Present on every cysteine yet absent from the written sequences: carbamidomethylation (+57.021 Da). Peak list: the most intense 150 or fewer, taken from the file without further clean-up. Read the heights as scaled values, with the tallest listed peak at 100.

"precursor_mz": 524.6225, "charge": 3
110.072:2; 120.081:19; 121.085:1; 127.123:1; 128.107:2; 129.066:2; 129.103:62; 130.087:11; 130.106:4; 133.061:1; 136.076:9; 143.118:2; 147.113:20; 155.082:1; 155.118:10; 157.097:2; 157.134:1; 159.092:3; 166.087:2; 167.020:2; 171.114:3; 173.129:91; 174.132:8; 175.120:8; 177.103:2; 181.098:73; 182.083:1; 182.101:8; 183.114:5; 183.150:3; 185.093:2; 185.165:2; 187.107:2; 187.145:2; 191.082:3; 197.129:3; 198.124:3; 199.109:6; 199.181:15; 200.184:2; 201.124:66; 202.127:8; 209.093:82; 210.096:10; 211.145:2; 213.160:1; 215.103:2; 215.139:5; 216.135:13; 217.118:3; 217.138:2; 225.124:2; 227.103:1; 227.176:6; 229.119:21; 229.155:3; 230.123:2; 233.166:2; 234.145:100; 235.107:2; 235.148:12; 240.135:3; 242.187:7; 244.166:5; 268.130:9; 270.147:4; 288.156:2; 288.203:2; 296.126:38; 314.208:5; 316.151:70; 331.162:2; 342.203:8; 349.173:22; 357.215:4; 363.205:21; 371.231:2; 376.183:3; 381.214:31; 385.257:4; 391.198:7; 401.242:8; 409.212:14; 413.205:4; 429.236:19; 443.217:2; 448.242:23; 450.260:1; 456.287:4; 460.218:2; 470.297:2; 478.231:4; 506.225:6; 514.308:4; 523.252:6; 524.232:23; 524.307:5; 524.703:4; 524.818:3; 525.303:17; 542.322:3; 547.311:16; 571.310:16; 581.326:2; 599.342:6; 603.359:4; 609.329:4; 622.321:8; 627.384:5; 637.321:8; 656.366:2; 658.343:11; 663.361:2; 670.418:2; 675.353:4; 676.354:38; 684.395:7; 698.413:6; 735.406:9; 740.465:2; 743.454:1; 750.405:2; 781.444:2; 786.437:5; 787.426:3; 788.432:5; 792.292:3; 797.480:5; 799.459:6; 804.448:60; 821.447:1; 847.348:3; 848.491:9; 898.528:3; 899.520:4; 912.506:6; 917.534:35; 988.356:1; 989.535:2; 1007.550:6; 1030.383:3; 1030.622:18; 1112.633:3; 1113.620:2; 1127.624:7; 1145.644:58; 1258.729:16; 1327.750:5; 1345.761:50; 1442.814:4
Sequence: EPSLDIIKEVVDSK
Assignment confidence: very strong
PTMs: none
Theoretical neutral mass: 1570.8454 Da
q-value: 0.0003
Source protein: Biotin carboxylase (SMACR_09567, A0A8S8ZG96)
Position in protein: 1060-1073
Species: Sordaria macrospora
Measured neutral mass: 1570.846 Da
Peak labels: [(129.103, "y1-H2O"), (130.087, "y1-NH3"), (130.106, "y1-H2O M+1"), (147.113, "y1"), (157.097, "int PS-CO"), (166.087, "y3-H2O++"), (173.129, "int SL-CO"), (174.132, "int SL-CO M+1"), (183.114, "int SL-H2O"), (185.093, "int PS"), (187.107, "int VD-CO"), (199.109, "a2"), (199.181, "int II-CO"), (200.184, "int II-CO M+1"), (201.124, "int SL"), (202.127, "int SL M+1"), (209.093, "b2-H2O"), (210.096, "b2-H2O M+1"), (215.103, "int VD"), (216.135, "y2-H2O"), (217.118, "y2-NH3"), (217.138, "y2-H2O M+1"), (227.103, "b2"), (227.176, "int II"), (229.119, "int LD"), (230.123, "int LD M+1"), (234.145, "y2"), (235.148, "y2 M+1"), (242.187, "int IK"), (296.126, "b3-H2O"), (316.151, "int SLD"), (331.162, "y3-H2O"), (342.203, "int LDI"), (349.173, "y3"), (357.215, "int KEV"), (371.231, "int IKE"), (409.212, "b4-H2O"), (413.205, "int PSLD"), (429.236, "int SLDI"), (443.217, "int EVVD"), (448.242, "y4"), (450.260, "y8-H2O++"), (470.297, "int DIIK"), (547.311, "y5"), (637.321, "b6-H2O"), (658.343, "y6-H2O"), (676.354, "y6"), (750.405, "b7-H2O"), (786.437, "y7-H2O"), (787.426, "y7-NH3"), (804.448, "y7"), (899.520, "y8-H2O"), (917.534, "y8"), (1007.550, "b9-H2O"), (1030.622, "y9"), (1127.624, "y10-H2O"), (1145.644, "y10"), (1258.729, "y11"), (1327.750, "y12-H2O"), (1345.761, "y12"), (1442.814, "y13")]

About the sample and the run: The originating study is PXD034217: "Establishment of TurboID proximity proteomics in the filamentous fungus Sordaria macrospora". Taxon: Sordaria macrospora. The digest was prepared with trypsin. What were the spectra measured on? Q Exactive HF. Where isotope peaks gave a fragment's charge, it was converted to its singly charged m/z.